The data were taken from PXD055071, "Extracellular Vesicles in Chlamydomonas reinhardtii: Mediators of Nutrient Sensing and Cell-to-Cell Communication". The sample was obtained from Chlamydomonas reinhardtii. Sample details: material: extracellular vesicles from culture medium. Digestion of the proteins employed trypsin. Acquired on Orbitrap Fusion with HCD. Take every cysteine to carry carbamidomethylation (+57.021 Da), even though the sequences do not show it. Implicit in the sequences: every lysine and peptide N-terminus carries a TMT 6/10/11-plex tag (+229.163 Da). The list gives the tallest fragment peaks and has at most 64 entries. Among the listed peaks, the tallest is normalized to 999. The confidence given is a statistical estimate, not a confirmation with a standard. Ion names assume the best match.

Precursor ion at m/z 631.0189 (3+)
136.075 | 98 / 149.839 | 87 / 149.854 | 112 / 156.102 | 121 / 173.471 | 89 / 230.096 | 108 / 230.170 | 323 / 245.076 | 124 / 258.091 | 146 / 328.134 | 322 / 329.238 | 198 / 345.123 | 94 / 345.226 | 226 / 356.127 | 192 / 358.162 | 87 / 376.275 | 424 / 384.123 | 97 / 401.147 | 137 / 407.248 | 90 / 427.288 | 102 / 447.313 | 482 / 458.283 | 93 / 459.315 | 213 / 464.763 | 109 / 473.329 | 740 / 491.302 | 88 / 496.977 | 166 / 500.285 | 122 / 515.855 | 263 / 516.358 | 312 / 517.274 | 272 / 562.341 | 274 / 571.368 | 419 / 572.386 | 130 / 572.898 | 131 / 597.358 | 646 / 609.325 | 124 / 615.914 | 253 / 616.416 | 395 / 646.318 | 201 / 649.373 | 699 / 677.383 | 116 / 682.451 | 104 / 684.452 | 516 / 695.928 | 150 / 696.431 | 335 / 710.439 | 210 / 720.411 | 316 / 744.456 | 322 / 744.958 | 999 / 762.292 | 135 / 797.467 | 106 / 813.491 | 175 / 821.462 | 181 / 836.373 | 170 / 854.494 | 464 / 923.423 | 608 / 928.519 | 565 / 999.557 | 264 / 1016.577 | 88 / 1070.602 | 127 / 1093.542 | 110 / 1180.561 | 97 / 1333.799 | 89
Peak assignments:
376.28	y1
447.31	y2
562.34	y3
649.37	y4
720.41	y5
821.46	y6
458.28	b2
571.37	b3
684.45	b4
813.49	b5
928.52	b6
999.56	b7
1070.60	b8
358.16	LED internal
230.17	tag ion
ID: DLLLEDAATASDAK (0.99)
Intensity explained: 32%
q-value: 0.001
Precursor neutral mass: 1890.035 Da